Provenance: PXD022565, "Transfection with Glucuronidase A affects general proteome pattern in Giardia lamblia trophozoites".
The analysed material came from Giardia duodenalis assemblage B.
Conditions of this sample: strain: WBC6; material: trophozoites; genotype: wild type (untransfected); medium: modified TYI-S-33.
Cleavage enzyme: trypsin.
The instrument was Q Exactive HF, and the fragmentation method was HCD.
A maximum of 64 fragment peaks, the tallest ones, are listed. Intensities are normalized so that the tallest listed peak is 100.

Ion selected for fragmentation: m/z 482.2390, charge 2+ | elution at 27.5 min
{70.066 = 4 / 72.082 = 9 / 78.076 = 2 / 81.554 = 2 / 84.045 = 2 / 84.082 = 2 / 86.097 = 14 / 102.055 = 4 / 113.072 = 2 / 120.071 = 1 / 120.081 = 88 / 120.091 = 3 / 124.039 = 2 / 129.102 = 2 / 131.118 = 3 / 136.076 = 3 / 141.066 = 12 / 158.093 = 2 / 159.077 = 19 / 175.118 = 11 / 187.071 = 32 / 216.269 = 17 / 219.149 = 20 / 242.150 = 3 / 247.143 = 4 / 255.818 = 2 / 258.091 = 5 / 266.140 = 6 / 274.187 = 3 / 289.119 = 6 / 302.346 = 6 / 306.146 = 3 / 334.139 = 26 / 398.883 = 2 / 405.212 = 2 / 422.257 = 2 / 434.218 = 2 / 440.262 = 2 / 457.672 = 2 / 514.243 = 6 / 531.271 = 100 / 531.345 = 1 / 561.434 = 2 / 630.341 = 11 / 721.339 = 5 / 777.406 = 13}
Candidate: GEFVPC[Carbamidomethyl]VR
Reliability: secure
Theoretical neutral mass: 962.4644 Da
Mass error: -1.0 ppm
Share of listed intensity explained: 79%
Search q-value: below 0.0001
Taxon: Giardia duodenalis
Measured neutral mass: 962.463 Da
Order taken from the database: G1-E2
Assigned peaks: 70.066 immonium P; 72.082 immonium V; 84.045 immonium E-H2O; 102.055 immonium E; 120.081 immonium F; 158.093 y1-NH3; 159.077 a2; 175.118 y1; 187.071 b2; 219.149 FV-CO internal; 247.143 FV internal; 258.091 PC[Carbamidomethyl] internal; 266.140 y4++; 274.187 y2; 306.146 a3; 334.139 b3; 434.218 y3; 514.243 y4-NH3; 531.271 y4; 630.341 y5; 777.406 y6